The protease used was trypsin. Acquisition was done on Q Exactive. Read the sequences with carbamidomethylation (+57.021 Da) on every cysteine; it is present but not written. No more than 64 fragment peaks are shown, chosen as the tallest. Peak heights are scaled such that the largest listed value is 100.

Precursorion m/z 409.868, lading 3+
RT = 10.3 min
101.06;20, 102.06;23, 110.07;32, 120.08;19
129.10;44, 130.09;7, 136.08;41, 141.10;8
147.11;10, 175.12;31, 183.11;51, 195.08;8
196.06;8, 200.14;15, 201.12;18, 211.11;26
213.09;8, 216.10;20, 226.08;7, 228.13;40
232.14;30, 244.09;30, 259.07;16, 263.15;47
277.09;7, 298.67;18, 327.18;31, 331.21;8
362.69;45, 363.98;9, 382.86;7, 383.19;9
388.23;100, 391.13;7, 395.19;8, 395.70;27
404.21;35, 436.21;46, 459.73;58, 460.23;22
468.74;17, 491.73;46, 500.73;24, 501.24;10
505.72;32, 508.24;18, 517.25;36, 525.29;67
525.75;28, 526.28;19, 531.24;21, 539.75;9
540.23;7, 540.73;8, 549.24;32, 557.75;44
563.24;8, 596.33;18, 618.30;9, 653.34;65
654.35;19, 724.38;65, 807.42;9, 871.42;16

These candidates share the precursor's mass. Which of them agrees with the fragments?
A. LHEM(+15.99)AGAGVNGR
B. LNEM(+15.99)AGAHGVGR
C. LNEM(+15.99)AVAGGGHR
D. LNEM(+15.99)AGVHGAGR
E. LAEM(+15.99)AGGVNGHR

Final answer: B, LNEM(+15.99)AGAHGVGR. b and y ions matched: 3 for A, 17 for B, 10 for C, 13 for D and 2 for E.

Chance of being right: 0.99
Assignments: 102.06 [imm(E)]; 110.07 [imm(H)]; 175.12 [y1]; 200.14 [a2]; 211.11 [b2-NH3]; 216.10 [internal-NE-CO]; 226.08 [internal-NE-H2O]; 228.13 [b2]; 232.14 [y2]; 244.09 [internal-NE]; 259.07 [internal-EM(+15.99)-H2O]; 263.15 [y5++]; 277.09 [internal-EM(+15.99)]; 298.67 [y6++]; 327.18 [y7++]; 331.21 [y3]; 362.69 [y8++]; 388.23 [y4]; 391.13 [internal-NEM(+15.99)]; 404.21 [y9-CH4SO++]; 436.21 [y9++]; 468.74 [y10-CH4SO++]; 491.73 [y10-H2O++]; 500.73 [y10++]; 525.29 [y5]; 549.24 [y11-NH3++]; 557.75 [y11++]; 596.33 [y6]; 653.34 [y7]; 724.38 [y8]; 807.42 [y9-CH4SO]; 871.42 [y9]